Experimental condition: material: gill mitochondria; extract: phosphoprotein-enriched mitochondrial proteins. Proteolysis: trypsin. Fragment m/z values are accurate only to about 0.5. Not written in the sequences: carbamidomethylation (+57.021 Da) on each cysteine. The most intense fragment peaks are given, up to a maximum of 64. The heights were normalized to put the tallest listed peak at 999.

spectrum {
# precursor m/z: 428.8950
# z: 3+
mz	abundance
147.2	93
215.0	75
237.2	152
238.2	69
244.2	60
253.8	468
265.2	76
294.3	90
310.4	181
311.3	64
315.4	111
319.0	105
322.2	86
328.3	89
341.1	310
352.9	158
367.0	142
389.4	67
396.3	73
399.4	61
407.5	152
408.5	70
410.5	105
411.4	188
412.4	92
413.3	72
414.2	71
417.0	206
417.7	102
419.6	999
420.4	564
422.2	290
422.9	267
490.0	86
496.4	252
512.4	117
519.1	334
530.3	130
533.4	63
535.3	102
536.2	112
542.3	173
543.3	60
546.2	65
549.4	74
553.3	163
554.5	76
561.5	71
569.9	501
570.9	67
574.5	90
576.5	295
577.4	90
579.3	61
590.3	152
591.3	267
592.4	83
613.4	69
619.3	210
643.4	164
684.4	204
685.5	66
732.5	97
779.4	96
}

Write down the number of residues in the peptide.
10 amino acid residues.

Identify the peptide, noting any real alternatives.
HRPDLIQYDK 99%

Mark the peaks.
147.2 (y(1)) | 553.3 (y(4)) | 779.4 (y(6)) | 496.4 (y(8)++) | 574.5 (y(9)++) | 294.3 (b(2)) | 253.8 (b(4)++) | 619.3 (b(5)) | 310.4 (b(5)++) | 732.5 (b(6)) | 367.0 (b(6)++) | 512.4 (b(8)++) | 569.9 (b(9)++) | 244.2 (y(2)-H2O) | 535.3 (y(4)-H2O) | 536.2 (y(4)-NH3) | 554.5 (y(4) isotope)

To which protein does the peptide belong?
Spectrin beta chain (CGI_10013845, K1QFR9), residues 206 to 215 (not unique: other genes encoding it, 1).

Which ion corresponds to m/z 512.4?
The signal at m/z 512.4 corresponds to b(8)++, namely the first 8 residues (HRPDLIQY), charge 2+.

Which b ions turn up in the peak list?
b2, b4, b5, b6, b8 and b9.